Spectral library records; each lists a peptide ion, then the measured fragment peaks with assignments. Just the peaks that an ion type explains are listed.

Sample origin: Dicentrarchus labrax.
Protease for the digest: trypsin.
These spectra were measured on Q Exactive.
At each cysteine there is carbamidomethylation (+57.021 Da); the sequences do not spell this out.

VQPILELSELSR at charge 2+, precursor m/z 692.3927
101.071 (8%) <imm. Q>
102.055 (6%) <imm. E>
175.119 (22%) <y1>
200.139 (6%) <a2>
211.108 (31%) <b2-NH3>
228.134 (56%) <b2>
324.228 (15%) <internal PIL>
375.234 (8%) <y3>
453.269 (11%) <internal PILE>
578.833 (19%) <y10(2+)>
591.308 (21%) <y5>
704.393 (29%) <y6>
833.435 (41%) <y7>
946.519 (68%) <y8>
1059.604 (13%) <y9>
1156.657 (100%) <y10>
Est. probability: 0.99

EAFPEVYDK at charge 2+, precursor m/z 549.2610
84.045 (6%) <imm. E-H2O>
84.081 (7%) <imm. K-NH3>
102.055 (8%) <a1>
120.081 (100%) <imm. F>
129.102 (10%) <y1-H2O>
130.086 (7%) <y1-NH3>
136.076 (3%) <imm. Y>
147.113 (11%) <y1>
173.092 (19%) <a2>
183.077 (11%) <b2-H2O>
199.108 (8%) <internal PE-CO>
201.087 (23%) <b2>
201.124 (1%) <internal EV-CO>
227.103 (21%) <internal PE>
229.119 (2%) <internal EV>
244.129 (2%) <y2-H2O>
262.140 (9%) <y2>
263.140 (1%) <internal VY>
279.097 (2%) <internal YD>
326.171 (16%) <internal PEV>
366.682 (2%) <y6-H2O(2+)>
374.172 (3%) <internal FPE>
375.687 (28%) <y6(2+)>
378.164 (2%) <internal VYD>
425.203 (18%) <y3>
449.222 (3%) <y7(2+)>
489.232 (2%) <internal PEVY>
524.272 (14%) <y4>
604.260 (5%) <internal PEVYD>
635.302 (3%) <y5-H2O>
653.314 (9%) <y5>
750.367 (29%) <y6>
897.434 (3%) <y7>
Est. probability: 0.99

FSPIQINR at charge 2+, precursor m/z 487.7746
70.066 (100%) <imm. P>
84.045 (2%) <imm. Q-NH3>
86.097 (36%) <imm. L/I>
101.071 (6%) <imm. Q>
112.087 (2%) <imm. R-NH3>
120.081 (84%) <imm. F>
157.097 (5%) <internal SP-CO>
158.092 (2%) <y1-NH3>
167.081 (3%) <internal SP-H2O>
175.119 (13%) <y1>
183.149 (89%) <internal PI-CO>
185.092 (4%) <internal SP>
207.113 (63%) <a2>
211.144 (28%) <internal PI>
214.155 (2%) <internal IQ-CO>
228.134 (1%) <internal IN>
235.108 (19%) <b2>
242.150 (4%) <internal IQ>
272.135 (5%) <y2-NH3>
289.162 (9%) <y2>
298.176 (1%) <internal SPI>
314.149 (3%) <b3-H2O>
322.198 (2%) <y5(2+)>
339.202 (14%) <internal PIQ>
362.211 (4%) <y6-NH3(2+)>
370.724 (52%) <y6(2+)>
385.219 (2%) <y3-NH3>
402.246 (28%) <y3>
414.240 (4%) <y7(2+)>
452.286 (2%) <internal PIQI>
512.294 (7%) <y4-H2O>
513.277 (9%) <y4-NH3>
530.304 (91%) <y4>
626.360 (1%) <y5-NH3>
643.388 (33%) <y5>
740.440 (35%) <y6>
827.469 (2%) <y7>
Est. probability: 0.99

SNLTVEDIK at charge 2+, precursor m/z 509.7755
72.081 (28%) <imm. V>
84.045 (11%) <imm. E-H2O>
84.081 (24%) <imm. K-NH3>
86.097 (100%) <imm. L/I>
87.056 (6%) <imm. N>
88.040 (6%) <imm. D>
102.055 (14%) <imm. E>
129.102 (31%) <y1-H2O>
130.086 (24%) <y1-NH3>
147.113 (40%) <y1>
173.128 (8%) <internal TV-CO>
174.087 (10%) <a2>
183.113 (7%) <internal TV-H2O>
185.056 (19%) <b2-NH3>
197.128 (5%) <internal LT-H2O>
201.123 (53%) <internal TV>
202.082 (98%) <b2>
215.139 (9%) <internal LT>
229.118 (11%) <internal VE>
245.077 (4%) <internal ED>
260.197 (36%) <y2>
298.140 (7%) <b3-NH3>
315.166 (6%) <b3>
344.145 (15%) <internal VED>
375.224 (12%) <y3>
399.187 (9%) <b4-NH3>
445.192 (11%) <internal TVED>
486.256 (4%) <y4-H2O>
504.266 (16%) <y4>
603.335 (29%) <y5>
704.382 (29%) <y6>
817.465 (10%) <y7>
Est. probability: 0.99

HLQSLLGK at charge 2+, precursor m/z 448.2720
84.045 (22%) <imm. Q-NH3>
84.081 (73%) <imm. K-NH3>
86.097 (96%) <imm. L/I>
101.071 (16%) <imm. Q>
110.072 (100%) <imm. H>
129.102 (87%) <y1-H2O>
130.086 (54%) <y1-NH3>
147.113 (96%) <y1>
186.124 (16%) <y2-H2O>
187.108 (12%) <y2-NH3>
204.134 (44%) <y2>
223.155 (36%) <a2>
251.150 (42%) <b2>
317.218 (10%) <y3>
329.181 (7%) <internal LQS>
361.198 (9%) <b3-H2O>
466.241 (10%) <b4>
561.314 (9%) <b5-H2O>
579.324 (11%) <b5>
628.365 (7%) <y6-NH3>
645.392 (6%) <y6>
Est. probability: 0.99